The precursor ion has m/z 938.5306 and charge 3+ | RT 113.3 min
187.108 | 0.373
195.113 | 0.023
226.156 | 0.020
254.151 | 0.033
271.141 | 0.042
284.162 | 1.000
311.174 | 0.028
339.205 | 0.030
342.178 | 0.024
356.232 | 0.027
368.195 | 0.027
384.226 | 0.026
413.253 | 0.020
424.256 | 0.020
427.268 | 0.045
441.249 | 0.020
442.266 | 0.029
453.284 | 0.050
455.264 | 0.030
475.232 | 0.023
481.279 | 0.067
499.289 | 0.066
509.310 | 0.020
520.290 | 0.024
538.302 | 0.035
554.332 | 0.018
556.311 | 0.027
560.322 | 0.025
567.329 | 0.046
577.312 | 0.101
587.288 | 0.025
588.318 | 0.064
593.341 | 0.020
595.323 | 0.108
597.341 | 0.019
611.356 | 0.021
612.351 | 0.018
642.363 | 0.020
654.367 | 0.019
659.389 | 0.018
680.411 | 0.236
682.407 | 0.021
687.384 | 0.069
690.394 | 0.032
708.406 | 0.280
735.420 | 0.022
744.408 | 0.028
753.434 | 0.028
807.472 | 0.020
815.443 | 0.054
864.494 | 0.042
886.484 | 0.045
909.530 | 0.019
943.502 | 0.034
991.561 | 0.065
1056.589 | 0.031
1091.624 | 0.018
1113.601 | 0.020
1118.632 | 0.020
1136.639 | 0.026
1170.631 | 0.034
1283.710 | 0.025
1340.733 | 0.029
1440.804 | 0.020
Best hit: AAQFGLVGAAGLGGLGVGGLGVPGVGGLGGIPPA
Est. probability: 90%
Mods: none
Formula: C128H209N35O36
Precursor error: +3.6 ppm
Share of listed intensity explained: 56%
Bonds covered: 16 of 33
Organism: Homo sapiens
Precursor neutral mass: 2812.570 Da
Peptide ends: one end was not made by the enzyme
Order not shown by the fragments: A1-Q3, F4-G5, V17-V22, P23-I31, P33-A34
What each peak is: 284.162 y3, 187.108 y2, 687.384 b7, 481.279 int PGVGGL, 991.561 y12, 588.318 b6, 815.443 b9, 886.484 b10, 271.141 b3, 943.502 b11, 1170.631 b14, 254.151 int GVP, 1056.589 b12, 1340.733 b16, 311.174 int GVPG, 744.408 b8, 368.195 int PGVGG, 1283.710 b15, 560.322 a6, 475.232 b5, 195.113 int PP, 1113.601 b13, 659.389 a7

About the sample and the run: The material is from Homo sapiens. The sample was digested using trypsin. The peptide ions were fragmented by HCD; the mass spectrometer was Orbitrap Fusion Lumos.